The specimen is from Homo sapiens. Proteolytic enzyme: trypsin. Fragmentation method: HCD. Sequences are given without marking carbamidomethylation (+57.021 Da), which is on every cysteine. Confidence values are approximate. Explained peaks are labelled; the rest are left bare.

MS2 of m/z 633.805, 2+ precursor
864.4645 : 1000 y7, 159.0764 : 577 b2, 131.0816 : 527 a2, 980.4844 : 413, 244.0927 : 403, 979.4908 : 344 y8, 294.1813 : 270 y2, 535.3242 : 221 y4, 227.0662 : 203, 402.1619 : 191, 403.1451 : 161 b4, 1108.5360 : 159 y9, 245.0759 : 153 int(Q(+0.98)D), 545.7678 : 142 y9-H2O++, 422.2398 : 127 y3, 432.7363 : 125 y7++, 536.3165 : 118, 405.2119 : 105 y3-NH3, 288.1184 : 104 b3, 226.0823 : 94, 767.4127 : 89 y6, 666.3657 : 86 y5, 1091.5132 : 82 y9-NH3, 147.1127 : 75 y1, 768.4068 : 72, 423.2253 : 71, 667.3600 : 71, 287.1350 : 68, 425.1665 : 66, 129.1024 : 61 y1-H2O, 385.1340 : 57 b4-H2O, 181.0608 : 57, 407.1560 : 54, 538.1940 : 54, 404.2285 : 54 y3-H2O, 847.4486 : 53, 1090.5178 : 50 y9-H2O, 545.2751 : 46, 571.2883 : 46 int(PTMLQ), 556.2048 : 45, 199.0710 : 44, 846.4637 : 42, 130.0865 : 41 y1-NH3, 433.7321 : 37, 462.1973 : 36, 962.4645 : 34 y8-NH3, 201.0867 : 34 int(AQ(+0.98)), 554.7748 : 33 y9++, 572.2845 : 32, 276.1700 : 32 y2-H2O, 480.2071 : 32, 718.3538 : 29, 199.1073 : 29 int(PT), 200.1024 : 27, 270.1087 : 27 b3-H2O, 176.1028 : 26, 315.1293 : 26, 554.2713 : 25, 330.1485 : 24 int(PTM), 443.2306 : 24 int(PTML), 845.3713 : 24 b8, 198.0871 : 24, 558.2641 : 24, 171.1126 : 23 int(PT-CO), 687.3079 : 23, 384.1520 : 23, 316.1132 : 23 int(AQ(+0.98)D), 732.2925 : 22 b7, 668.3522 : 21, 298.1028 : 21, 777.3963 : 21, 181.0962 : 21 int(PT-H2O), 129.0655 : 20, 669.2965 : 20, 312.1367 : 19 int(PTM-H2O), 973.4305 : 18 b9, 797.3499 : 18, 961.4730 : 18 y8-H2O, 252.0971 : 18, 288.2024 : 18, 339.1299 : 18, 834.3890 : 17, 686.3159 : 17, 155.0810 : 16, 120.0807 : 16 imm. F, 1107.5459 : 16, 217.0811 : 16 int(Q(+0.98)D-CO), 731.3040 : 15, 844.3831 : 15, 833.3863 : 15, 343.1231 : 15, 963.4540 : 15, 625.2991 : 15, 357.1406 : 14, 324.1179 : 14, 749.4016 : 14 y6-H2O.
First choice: SAQ(+0.98)DPTMLQFK
Confidence: high
PTMs: deamidation on Q3
Chemical formula: C55H87N13O19S
Theoretical neutral mass: 1265.5962 Da
Explained intensity: 64%
Residues the ladder does not order: S1-A2